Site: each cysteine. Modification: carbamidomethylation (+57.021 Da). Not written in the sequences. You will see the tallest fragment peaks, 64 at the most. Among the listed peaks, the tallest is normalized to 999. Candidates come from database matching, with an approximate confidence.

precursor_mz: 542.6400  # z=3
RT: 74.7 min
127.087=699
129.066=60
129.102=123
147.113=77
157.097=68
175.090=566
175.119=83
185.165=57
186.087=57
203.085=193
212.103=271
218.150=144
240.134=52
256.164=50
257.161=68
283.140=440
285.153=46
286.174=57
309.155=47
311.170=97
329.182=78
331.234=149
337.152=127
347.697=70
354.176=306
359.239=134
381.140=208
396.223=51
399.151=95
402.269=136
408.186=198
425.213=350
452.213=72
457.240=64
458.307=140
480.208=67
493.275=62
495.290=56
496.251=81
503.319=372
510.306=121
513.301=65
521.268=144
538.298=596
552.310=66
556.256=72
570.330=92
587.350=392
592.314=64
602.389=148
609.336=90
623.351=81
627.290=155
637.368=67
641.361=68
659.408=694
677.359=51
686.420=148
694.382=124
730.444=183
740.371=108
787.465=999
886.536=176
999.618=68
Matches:
#1 AMPNAAALVGAGVTALAK: confident
Mods: none; Precursor error: +0.7 ppm; Share of listed intensity explained: 58%; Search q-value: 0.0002; Protein match: Pyrroline-5-carboxylate reductase (proC, P9WHU7); Position in protein: 125-142; Taxon: Mycobacterium tuberculosis; Order not shown by the fragments: A1-M2, P3-A6
Ion assignments: 129.102 -> y1-H2O | 147.113 -> y1 | 175.090 -> a2 | 186.087 -> internal-GAG | 203.085 -> b2 | 218.150 -> y2 | 256.164 -> internal-AAL | 283.140 -> internal-PNA | 285.153 -> internal-VGAG | 286.174 -> internal-TAL | 329.182 -> internal-AGVT | 331.234 -> y3 | 354.176 -> internal-PNAA | 402.269 -> y4 | 425.213 -> internal-PNAAA | 503.319 -> y5 | 538.298 -> internal-PNAAAL | 556.256 -> b6 | 602.389 -> y6 | 627.290 -> b7 | 659.408 -> y7 | 730.444 -> y8 | 740.371 -> b8 | 787.465 -> y9 | 886.536 -> y10 | 999.618 -> y11

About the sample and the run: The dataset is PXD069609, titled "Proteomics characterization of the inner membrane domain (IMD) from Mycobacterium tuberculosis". Sample: Mycobacterium tuberculosis TBR27. The sample: material: inner membrane domain fraction; medium: Middlebrook 7H9 with OADC. Digest: trypsin. Acquisition instrument: Q Exactive.